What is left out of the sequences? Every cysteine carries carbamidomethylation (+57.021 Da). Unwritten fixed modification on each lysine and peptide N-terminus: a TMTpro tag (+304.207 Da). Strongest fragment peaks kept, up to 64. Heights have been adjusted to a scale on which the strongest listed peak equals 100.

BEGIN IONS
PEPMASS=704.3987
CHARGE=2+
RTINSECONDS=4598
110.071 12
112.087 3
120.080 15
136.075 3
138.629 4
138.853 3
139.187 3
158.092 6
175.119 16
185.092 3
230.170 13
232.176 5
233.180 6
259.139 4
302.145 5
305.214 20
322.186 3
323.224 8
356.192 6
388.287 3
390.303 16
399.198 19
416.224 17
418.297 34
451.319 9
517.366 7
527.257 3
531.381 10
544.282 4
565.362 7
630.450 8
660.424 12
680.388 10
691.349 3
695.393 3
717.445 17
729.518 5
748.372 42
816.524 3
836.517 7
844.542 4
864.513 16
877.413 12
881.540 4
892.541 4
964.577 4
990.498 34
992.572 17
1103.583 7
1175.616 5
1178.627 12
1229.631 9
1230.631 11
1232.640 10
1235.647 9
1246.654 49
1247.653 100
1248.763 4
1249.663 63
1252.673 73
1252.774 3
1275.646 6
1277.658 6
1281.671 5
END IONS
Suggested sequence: ILEGFQPSGR
Estimated confidence: almost certain, 99%
Alternatives: none found
Modifications: only the fixed ones
Molecular formula: C57[13C]7H103N15[15N]2O18
Monoisotopic mass: 1406.7843 Da
Error: -1.0 ppm
Intensity explained: 40%
Backbone bonds with an ion: 7 of 9
Taxon: Homo sapiens
Peaks accounted for: [(175.119, "y1"), (416.224, "y4"), (544.282, "y5"), (691.349, "y6"), (748.372, "y7"), (877.413, "y8"), (990.498, "y9"), (418.297, "b1"), (531.381, "b2"), (660.424, "b3"), (717.445, "b4"), (864.513, "b5"), (992.572, "b6"), (158.092, "y1-NH3"), (302.145, "y3-NH3"), (399.198, "y4-NH3"), (527.257, "y5-NH3"), (390.303, "a1"), (836.517, "a5"), (964.577, "a6"), (695.393, "precursor-H2O++"), (112.087, "immonium R-NH3"), (120.080, "immonium F"), (305.214, "cleaved tag")]

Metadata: Organism: Homo sapiens. The protease used was trypsin. These are HCD spectra acquired on Orbitrap Exploris 480.